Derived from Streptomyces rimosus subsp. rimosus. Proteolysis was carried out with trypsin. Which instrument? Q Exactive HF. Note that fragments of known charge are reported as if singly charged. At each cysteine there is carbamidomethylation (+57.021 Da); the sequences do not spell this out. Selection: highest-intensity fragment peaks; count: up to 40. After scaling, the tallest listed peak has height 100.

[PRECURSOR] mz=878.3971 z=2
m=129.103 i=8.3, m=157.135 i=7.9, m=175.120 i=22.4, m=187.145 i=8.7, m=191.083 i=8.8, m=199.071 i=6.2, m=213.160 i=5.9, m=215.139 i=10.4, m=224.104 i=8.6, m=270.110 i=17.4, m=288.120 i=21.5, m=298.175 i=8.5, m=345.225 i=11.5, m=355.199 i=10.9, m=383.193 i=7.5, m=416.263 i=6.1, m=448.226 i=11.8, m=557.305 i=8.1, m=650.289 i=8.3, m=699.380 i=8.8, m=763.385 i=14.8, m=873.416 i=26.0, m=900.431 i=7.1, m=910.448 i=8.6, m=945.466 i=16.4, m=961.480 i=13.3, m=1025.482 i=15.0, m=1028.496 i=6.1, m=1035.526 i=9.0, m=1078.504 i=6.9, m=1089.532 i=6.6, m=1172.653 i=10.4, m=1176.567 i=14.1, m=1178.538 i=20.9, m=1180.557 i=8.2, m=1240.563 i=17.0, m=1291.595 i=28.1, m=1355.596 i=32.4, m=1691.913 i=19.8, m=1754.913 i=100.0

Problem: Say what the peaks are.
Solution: {"175.120": "y1 +R", "345.225": "y3 +GL", "416.263": "y4 +A", "763.385": "y7 +EM[Oxidation]A", "910.448": "y8 +F", "1025.482": "y9 +D", "1240.563": "y11 +SQ", "1355.596": "y12 +D", "288.120": "b3 +ESA", "699.380": "y7-CH4SO", "961.480": "y9-CH4SO", "1089.532": "y10-CH4SO", "1176.567": "y11-CH4SO", "1291.595": "y12-CH4SO", "199.071": "b2-H2O", "270.110": "b3-H2O", "383.193": "b4-H2O"}

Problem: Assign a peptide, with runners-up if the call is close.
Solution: ESAIDSQDFEM[Oxidation]AAGLR
P(correct): 0.99

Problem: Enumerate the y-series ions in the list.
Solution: y1, y3, y4, y7, y8, y9, y11 and y12.

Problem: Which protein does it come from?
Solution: ATP-dependent Clp protease ATP-binding subunit ClpC1 (clpC4, A0ABY3Z1N9), residues 432 to 447.